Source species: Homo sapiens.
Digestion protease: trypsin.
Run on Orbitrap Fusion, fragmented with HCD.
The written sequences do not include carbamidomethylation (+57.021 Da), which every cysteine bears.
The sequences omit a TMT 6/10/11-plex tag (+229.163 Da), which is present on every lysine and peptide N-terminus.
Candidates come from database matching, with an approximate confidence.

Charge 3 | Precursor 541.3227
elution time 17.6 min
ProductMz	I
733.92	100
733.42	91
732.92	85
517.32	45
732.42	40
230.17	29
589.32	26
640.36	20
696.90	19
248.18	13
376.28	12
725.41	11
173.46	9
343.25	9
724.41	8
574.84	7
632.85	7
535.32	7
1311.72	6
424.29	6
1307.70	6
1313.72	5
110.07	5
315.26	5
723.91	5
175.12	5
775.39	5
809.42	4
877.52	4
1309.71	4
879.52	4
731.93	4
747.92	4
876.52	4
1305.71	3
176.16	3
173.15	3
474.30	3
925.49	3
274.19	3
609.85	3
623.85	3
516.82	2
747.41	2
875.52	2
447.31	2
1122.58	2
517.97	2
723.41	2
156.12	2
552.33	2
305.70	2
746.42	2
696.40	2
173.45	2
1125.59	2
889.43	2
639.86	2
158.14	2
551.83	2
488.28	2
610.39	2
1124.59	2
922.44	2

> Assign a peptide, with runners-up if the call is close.
LMDGENKK 99%

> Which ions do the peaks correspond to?
mz,ion
230.17,whole tag
315.26,a1
343.25,b1
376.28,y1
424.29,y3^2+
474.30,b2
517.32,y5^2+
535.32,p-H2O^3+
574.84,y6^2+
589.32,b3
623.85,b7^2+
640.36,y7^2+
775.39,b5
889.43,b6

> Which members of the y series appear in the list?
y1, y3, y5, y6 and y7.

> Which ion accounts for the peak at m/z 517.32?
The signal at m/z 517.32 corresponds to y5^2+, namely the last 5 residues (GENKK), charge 2+.